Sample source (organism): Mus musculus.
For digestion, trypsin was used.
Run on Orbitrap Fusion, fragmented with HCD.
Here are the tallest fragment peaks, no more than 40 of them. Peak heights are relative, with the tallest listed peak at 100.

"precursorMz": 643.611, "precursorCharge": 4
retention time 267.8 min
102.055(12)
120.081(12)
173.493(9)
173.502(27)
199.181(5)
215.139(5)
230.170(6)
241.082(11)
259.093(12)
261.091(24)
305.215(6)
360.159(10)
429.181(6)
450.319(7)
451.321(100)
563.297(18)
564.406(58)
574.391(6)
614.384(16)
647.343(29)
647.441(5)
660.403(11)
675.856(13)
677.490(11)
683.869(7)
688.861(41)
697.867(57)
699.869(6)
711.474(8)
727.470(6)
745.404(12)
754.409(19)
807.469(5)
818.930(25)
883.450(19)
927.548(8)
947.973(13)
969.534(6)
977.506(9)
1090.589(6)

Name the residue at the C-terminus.
The residue is lysine (K).

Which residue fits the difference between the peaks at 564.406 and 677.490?
Peak-to-peak difference 113.084; matches leucine or isoleucine (L/I), residue mass 113.084.

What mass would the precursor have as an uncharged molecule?
From (m/z − 1.00728) × 4 we get 2570.415 Da.

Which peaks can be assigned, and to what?
451.321 (y1 +K(tmtpro)), 564.406 (y2 +I), 677.490 (y3 +L), 563.297 (b7++), 647.343 (b9++ +PA), 697.867 (b10++ +T), 754.409 (b11++ +I), 818.930 (b12++ +E), 883.450 (b13++ +E), 947.973 (b14++ +E), 688.861 (b10-H2O++), 745.404 (b11-H2O++), 215.139 (internal-TI), 241.082 (internal-EE-H2O), 259.093 (internal-EE), 102.055 (E immonium), 120.081 (F immonium), 305.215 (tag ion)

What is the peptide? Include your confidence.
(tmtpro)-DRDVTFSPATIEEELIK(tmtpro) [confident, 99%]

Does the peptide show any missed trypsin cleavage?
n = 1; after R2.